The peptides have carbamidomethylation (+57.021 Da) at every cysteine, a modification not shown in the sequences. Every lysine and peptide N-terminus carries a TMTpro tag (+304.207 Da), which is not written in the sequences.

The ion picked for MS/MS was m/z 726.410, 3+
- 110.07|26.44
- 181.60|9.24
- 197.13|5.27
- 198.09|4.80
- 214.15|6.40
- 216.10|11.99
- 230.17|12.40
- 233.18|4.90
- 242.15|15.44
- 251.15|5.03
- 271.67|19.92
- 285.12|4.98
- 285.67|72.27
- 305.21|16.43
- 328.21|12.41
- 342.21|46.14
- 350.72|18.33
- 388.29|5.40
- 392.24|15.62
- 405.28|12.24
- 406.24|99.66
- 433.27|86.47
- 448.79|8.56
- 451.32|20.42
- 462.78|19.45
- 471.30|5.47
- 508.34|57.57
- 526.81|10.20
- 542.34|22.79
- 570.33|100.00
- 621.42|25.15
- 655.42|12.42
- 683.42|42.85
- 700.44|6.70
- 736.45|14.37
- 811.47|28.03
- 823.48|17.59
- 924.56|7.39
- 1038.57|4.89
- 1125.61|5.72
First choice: QHLQIQSSQSDLGK - near certain, 99%
Chemical formula: C81[13C]14H159N23[15N]4O30; Monoisotopic mass: 2176.2097 Da; Bonds covered: 12 of 13
Fragment ions: 110.07 Imm-H, 198.09 internal QS-H2O, 214.15 internal LQ-CO, 216.10 internal QS, 242.15 internal LQ, 251.15 internal HL, 285.67 b(2) 2+, 305.21 intact tag, 342.21 b(3) 2+, 405.28 a(1), 406.24 b(4) 2+, 433.27 b(1), 451.32 y(1), 462.78 b(5) 2+, 508.34 y(2), 526.81 b(6) 2+, 542.34 a(2), 570.33 b(2), 621.42 y(3), 655.42 a(3), 683.42 b(3), 736.45 y(4), 811.47 b(4), 823.48 y(5), 924.56 b(5), 1038.57 y(7), 1125.61 y(8)

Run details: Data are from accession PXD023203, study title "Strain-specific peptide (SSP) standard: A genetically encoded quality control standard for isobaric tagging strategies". The sample material stems from Mus musculus. The enzyme used for digestion was trypsin. Note that the data were acquired on Orbitrap Eclipse with HCD fragmentation.